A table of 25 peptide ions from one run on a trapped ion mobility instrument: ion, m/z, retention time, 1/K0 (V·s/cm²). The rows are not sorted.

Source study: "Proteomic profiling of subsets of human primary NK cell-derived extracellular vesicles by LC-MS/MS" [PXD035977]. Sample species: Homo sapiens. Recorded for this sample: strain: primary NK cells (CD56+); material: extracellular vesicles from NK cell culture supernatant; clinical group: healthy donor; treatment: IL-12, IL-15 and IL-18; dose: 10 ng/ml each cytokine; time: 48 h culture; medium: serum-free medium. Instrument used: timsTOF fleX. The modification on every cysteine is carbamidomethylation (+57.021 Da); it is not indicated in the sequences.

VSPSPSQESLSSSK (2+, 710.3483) RT 10.5 min; 1/K0 = 0.975
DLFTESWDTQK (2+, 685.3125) RT 33.3 min; 1/K0 = 0.964
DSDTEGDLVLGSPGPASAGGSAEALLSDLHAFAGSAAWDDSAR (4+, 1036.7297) RT 59.4 min; 1/K0 = 1.030
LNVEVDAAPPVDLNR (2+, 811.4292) RT 31.7 min; 1/K0 = 1.055
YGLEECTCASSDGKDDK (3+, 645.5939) RT 10.9 min; 1/K0 = 0.879
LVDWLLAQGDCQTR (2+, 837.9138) RT 37.3 min; 1/K0 = 1.059
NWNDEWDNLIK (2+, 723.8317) RT 41.3 min; 1/K0 = 0.990
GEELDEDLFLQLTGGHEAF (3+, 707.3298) RT 56.5 min; 1/K0 = 0.864
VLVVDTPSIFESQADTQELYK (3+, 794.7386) RT 45.0 min; 1/K0 = 1.023
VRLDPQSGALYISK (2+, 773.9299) RT 23.7 min; 1/K0 = 1.047
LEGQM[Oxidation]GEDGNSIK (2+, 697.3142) RT 9.0 min; 1/K0 = 0.970
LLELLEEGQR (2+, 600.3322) RT 31.5 min; 1/K0 = 0.891
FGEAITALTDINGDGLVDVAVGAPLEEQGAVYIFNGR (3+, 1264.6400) RT 61.6 min; 1/K0 = 1.154
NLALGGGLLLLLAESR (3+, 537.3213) RT 59.4 min; 1/K0 = 0.893
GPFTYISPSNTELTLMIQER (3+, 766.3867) RT 49.8 min; 1/K0 = 0.998
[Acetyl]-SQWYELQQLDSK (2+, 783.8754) RT 41.3 min; 1/K0 = 1.043
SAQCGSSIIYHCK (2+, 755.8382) RT 10.0 min; 1/K0 = 1.048
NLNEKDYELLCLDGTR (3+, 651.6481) RT 29.8 min; 1/K0 = 0.891
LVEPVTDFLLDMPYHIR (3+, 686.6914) RT 54.9 min; 1/K0 = 0.912
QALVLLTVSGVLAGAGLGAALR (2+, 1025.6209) RT 61.7 min; 1/K0 = 1.202
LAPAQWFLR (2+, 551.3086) RT 37.2 min; 1/K0 = 0.867
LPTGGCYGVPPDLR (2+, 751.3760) RT 27.5 min; 1/K0 = 0.987
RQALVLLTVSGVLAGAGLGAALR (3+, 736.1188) RT 56.3 min; 1/K0 = 0.921
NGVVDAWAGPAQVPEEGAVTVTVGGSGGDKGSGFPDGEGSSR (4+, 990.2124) RT 38.2 min; 1/K0 = 1.118
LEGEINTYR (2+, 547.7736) RT 12.2 min; 1/K0 = 0.860